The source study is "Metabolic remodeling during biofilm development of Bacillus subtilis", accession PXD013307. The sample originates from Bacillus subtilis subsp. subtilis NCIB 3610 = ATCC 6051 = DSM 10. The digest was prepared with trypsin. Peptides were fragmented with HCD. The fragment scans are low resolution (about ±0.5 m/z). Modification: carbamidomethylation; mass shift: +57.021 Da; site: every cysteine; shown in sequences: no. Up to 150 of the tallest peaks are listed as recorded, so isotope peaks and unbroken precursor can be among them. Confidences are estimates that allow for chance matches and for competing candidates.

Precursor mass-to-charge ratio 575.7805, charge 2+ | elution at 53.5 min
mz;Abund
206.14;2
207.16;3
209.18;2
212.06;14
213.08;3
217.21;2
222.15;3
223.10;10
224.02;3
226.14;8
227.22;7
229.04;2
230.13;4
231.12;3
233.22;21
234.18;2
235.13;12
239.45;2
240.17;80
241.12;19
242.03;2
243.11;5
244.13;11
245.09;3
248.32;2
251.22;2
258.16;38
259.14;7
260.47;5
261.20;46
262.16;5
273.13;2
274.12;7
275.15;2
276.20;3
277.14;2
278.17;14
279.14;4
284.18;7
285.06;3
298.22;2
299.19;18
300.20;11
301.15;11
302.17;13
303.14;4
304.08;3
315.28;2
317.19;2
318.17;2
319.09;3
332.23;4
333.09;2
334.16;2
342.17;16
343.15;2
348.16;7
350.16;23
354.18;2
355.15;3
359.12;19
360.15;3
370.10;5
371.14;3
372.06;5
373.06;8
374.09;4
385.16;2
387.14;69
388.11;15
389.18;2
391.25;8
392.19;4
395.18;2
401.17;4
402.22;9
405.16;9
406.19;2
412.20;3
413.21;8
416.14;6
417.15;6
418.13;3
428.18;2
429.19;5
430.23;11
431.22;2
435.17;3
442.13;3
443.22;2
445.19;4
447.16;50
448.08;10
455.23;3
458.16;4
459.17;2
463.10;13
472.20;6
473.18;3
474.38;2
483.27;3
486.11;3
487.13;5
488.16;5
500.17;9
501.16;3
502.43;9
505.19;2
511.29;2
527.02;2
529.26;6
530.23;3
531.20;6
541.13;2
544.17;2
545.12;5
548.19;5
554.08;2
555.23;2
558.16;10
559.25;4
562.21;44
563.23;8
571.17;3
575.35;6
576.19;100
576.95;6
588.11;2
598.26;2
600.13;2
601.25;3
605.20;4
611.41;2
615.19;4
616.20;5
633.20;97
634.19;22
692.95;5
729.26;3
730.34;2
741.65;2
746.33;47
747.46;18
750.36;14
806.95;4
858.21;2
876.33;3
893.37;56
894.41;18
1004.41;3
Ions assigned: 230.13 a2, 243.11 y2-H2O, 244.13 y2-NH3, 258.16 b2, 261.20 y2, 387.14 b3-H2O, 405.16 b3, 406.19 b3 iso1, 429.19 y3-H2O, 430.23 y3-NH3, 431.22 y3-NH3 iso1, 447.16 y3, 448.08 y3 iso1, 500.17 b4-H2O, 562.21 y4, 563.23 y4 iso1, 616.20 y5-NH3, 633.20 y5, 634.19 y5 iso1, 746.33 y6, 747.46 y6 iso1, 893.37 y7, 894.41 y7 iso1
Proposed sequence: EQFLADWNK
Reliability: secure
PTMs: none
Theoretical neutral mass: 1149.5455 Da
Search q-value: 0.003
Protein's organism: Bacillus subtilis
Neutral mass: 1149.546 Da
Cleavage: one end was not made by the enzyme
Order not fixed by the main ion series: E1-Q2, N8-K9